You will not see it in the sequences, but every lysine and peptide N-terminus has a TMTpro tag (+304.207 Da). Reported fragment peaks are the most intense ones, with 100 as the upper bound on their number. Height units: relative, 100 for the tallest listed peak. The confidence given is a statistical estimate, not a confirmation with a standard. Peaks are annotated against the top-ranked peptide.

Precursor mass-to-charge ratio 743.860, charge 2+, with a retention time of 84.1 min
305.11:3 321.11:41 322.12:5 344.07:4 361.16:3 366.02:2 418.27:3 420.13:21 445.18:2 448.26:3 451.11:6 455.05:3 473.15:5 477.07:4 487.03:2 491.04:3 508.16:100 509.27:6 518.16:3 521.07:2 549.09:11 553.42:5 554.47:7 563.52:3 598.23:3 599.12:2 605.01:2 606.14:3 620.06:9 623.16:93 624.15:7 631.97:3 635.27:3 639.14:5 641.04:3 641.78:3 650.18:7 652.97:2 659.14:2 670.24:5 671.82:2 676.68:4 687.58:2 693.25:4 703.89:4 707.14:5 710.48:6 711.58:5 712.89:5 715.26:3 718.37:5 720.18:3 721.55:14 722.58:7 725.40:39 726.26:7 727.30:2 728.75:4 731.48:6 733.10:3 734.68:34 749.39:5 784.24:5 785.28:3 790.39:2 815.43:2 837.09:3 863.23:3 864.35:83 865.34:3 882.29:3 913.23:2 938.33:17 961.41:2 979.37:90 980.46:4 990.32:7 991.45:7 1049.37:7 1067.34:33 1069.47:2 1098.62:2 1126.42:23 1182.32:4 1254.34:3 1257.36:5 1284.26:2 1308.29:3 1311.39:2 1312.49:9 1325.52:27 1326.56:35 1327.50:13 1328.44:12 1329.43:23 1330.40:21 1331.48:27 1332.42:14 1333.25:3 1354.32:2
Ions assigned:
361.16 y2
508.16 y3
623.16 y4
938.33 y7
1067.34 y8
420.13 b1
549.09 b2
650.18 b3
749.39 b4
864.35 b5
979.37 b6
1126.42 b7
1312.49 b8
344.07 y2-NH3
606.14 y4-NH3
720.18 y5-H2O
1049.37 y8-H2O
961.41 b6-H2O
734.68 p-H2O(2+)
509.27 y3 13C
624.15 y4 13C
865.34 b5 13C
980.46 b6 13C
Peptide call: DETVDDFWR, probability 99%
Modifications: only the fixed ones; Formula: C60[13C]7H96N14[15N]2O22; Explained intensity: 53%; Bonds covered: 8 of 8; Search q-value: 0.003; Protein: Receptor-type tyrosine-protein phosphatase C (PTPRC, P08575); Species: Homo sapiens; Residues whose order the peaks leave open: none

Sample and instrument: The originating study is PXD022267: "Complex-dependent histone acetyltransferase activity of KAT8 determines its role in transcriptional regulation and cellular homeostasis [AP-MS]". The sample material stems from Homo sapiens. Recorded for this sample: strain: THP-1; material: cells, anti-FLAG immunoprecipitate; treatment: anti-FLAG pull-down; mixed bait: parental, FLAG-KANSL2, FLAG-KANSL3, FLAG-KAT8. The proteins were cleaved with trypsin. Instrument: Orbitrap Fusion Lumos (fragmentation by CID). MS2 resolution: low (0.5 m/z tolerance).